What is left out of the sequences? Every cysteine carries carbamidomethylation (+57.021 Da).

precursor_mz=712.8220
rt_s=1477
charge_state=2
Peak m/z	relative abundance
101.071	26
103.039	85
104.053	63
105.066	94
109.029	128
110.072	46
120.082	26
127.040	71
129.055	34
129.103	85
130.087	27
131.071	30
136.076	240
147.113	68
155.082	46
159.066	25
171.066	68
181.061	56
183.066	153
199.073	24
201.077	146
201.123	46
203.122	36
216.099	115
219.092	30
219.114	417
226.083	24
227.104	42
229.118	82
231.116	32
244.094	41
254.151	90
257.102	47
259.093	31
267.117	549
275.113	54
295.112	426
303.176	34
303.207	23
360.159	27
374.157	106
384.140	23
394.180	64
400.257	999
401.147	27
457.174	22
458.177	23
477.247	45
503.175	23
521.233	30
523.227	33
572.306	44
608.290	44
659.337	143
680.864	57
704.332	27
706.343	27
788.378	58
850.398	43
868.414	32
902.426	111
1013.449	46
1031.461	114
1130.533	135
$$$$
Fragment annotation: y1 at 147.113, y3 at 303.207, y4 at 400.257, y6 at 572.306, y7 at 659.337, y8 at 788.378, y9 at 902.426, y10 at 1031.461, y11 at 1130.533, b2 at 295.112, b3 at 394.180, b4 at 523.227, y1-H2O at 129.103, y1-NH3 at 130.087, y10-H2O at 1013.449, a2 at 267.117, internal-PG at 155.082, internal-VE-CO at 201.123, internal-MV-CO at 203.122, internal-EN-CO at 216.099, internal-EN-H2O at 226.083, internal-VE at 229.118, internal-MV at 231.116, internal-EN at 244.094, internal-PGV at 254.151, internal-MVE at 360.159, immonium M at 104.053, immonium Y at 136.076
Top hit: YMVENESGDPGVK
Confidence: 99%
Mods: none; Molecular formula: C60H93N15O23S; Monoisotopic mass: 1423.6289 Da; Mass error: +0.4 ppm; Share of listed intensity explained: 63%; Cleavages seen: 9 of 12; Precursor neutral mass: 1423.629 Da

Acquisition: Sample details: organism: Arabidopsis thaliana; strain: Columbia; material: submerged culture medium; genotype: wild type; medium: B5 liquid medium with 1% sucrose; extract: Lys-C/trypsin digest. Enzyme used for proteolysis: trypsin. For these measurements the instrument was Q Exactive and fragmentation was done by HCD.